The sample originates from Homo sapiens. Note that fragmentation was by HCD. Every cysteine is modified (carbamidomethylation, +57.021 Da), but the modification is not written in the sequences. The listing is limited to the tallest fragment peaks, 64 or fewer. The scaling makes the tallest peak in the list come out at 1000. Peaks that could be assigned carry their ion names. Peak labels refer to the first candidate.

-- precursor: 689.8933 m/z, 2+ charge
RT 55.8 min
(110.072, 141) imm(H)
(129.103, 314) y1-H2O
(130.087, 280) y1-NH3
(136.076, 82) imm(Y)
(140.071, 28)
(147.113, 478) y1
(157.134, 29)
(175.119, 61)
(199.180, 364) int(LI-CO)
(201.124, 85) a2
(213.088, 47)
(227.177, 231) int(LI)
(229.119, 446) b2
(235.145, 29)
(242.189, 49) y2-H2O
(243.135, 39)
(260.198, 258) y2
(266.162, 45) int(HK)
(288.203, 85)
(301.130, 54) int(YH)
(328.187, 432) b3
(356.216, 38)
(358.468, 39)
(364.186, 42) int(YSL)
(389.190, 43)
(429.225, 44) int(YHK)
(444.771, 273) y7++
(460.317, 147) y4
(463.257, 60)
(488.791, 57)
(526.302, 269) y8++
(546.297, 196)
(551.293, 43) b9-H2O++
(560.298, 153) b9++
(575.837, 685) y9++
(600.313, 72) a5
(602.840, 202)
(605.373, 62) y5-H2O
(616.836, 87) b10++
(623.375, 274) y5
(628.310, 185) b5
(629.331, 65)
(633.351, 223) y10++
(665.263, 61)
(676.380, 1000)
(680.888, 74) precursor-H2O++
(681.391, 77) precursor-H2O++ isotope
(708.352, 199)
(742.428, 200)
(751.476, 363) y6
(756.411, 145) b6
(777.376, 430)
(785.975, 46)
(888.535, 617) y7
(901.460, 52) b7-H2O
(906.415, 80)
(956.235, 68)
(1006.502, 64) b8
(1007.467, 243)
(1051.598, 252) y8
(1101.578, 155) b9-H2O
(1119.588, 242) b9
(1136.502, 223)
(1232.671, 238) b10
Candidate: IDVYHKYSLIK
Match probability: 99%
Error: +4.6 ppm
Cleavages seen: 10 of 10
Stretches of unproven order: none